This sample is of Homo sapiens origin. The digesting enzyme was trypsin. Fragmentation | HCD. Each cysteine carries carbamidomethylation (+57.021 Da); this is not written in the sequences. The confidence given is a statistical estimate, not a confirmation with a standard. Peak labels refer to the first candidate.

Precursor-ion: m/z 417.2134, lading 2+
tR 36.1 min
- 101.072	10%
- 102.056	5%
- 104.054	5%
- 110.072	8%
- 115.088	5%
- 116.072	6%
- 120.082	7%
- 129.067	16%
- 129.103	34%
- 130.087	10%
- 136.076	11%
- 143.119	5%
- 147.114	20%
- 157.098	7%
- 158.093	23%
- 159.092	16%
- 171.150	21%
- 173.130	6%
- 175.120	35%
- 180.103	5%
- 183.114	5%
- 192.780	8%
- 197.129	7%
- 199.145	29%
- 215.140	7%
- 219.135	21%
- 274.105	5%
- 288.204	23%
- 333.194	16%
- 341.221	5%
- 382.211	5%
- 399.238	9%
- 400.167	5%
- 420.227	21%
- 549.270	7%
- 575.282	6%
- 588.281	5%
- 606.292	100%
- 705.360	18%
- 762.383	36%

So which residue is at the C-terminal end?
It is lysine (K).

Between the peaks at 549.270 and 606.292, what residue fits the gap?
Between the peaks lies a gap of 57.022, matching glycine (G), for which the residue mass is 57.021.

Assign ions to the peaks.
147.11,y_1+ +K
333.19,y_2+ +W
420.23,y_3+ +S
549.27,y_4+ +Q[Deamidated]
606.29,y_5+ +G
705.36,y_6+ +V
762.38,y_7+ +G
129.07,b_2+ +AG
129.10,y_1-H2O+
130.09,y_1-NH3+
588.28,y_5-H2O+
101.07,a_2+
157.10,int. GV
274.11,int. GQ[Deamidated]S
159.09,imm W

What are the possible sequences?
AGVGQ[Deamidated]SWK
Probability: 99%

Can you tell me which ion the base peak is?
The peak at m/z 606.292 comes from y_5+, that is, the last 5 residues (GQSWK), charge 1+.